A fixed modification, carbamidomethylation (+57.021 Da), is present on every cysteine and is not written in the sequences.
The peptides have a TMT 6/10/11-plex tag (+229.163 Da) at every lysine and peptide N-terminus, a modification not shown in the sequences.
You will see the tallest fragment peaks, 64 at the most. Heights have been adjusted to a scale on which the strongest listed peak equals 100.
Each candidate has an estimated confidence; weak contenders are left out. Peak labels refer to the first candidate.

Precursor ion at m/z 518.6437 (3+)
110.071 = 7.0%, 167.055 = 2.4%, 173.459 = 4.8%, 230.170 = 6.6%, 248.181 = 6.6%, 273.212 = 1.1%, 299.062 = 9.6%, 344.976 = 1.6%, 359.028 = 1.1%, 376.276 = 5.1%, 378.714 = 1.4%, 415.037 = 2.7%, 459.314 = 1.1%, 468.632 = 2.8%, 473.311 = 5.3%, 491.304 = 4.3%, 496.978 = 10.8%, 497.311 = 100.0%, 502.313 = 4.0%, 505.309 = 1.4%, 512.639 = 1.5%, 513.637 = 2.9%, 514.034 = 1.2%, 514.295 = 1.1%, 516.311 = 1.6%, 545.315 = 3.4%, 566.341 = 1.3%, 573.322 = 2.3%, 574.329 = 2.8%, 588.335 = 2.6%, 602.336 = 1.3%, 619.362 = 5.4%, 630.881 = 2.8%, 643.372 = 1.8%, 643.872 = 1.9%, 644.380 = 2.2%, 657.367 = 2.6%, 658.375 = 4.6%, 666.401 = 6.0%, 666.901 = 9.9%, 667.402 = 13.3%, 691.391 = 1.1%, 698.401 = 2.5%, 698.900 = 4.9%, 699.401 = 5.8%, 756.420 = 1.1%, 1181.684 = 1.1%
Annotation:
| m/z | ion |
|---|---|
| 376.276 | y1 |
| 505.309 | y4(2+) |
| 619.362 | y6(2+) |
| 545.315 | b3 |
| 516.311 | b5(2+) |
| 459.314 | y2-CH4SO |
| 473.311 | y4-CH4SO(2+) |
| 497.311 | parent-CH4SO(3+) |
| 512.639 | parent-H2O(3+) |
| 230.170 | whole tag |
ID: SLDKEM[Oxidation]K 0.90
Molecular formula: C59[13C]12H123N12[15N]3O20S
Monoisotopic mass: 1552.9103 Da
Matched intensity: 49%
Protein match: Dynein axonemal heavy chain 17 (DNAH17, Q9UFH2)
Position in protein: 1322-1328
Species: Homo sapiens

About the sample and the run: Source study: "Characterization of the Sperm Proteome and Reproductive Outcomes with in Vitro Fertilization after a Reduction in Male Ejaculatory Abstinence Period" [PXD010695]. The sample was taken from Homo sapiens. Sample conditions: material: sperm from semen; clinical group: normal. Protease: trypsin. MS instrument: Orbitrap Fusion | fragmentation: HCD.